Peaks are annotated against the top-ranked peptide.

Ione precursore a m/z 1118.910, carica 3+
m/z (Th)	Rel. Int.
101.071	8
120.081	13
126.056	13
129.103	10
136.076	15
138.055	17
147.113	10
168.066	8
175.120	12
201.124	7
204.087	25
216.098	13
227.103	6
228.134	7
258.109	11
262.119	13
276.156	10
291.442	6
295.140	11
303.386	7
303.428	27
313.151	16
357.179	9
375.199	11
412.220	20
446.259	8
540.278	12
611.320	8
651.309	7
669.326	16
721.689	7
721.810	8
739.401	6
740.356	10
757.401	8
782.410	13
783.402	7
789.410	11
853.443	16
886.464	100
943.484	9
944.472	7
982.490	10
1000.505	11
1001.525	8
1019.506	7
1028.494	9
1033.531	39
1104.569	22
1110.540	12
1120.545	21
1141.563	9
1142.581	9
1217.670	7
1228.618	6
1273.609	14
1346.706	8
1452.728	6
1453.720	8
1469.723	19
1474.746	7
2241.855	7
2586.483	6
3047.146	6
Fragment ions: 147.113 is y1, 276.156 is y2, 446.259 is y4, 789.410 is y8, 886.464 is y9, 1033.531 is y10, 1104.569 is y11, 1217.670 is y12, 1346.706 is y13, 1474.746 is y14, 943.484 is y18²⁺, 262.119 is b2, 375.199 is b3, 1028.494 is b10, 1141.563 is b11, 1228.618 is b12, 1469.723 is b14, 129.103 is y1-H2O, 1452.728 is b14-NH3, 216.098 is int. AGS, 295.140 is int. PSQ-H2O, 313.151 is int. PSQ, 357.179 is int. VQE, 412.220 is int. PSQV, 540.278 is int. PSQVQ, 101.071 is immonium Q, 120.081 is immonium F, 1453.720 is b14-NH3 isotope
Possible identities: {"NFLAGSQD[Dehydrated]NVISQIPSQVQELAFPGSAQAVEK": "leaning", "NFLAGS[Dehydrated]QDNVISQIPSQVQELAFPGSAQAVEK": "doubtful"}
These differ only in where the modification sits.
Measured neutral mass: 3353.708 Da

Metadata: Protease: trypsin. Fragmentation | HCD.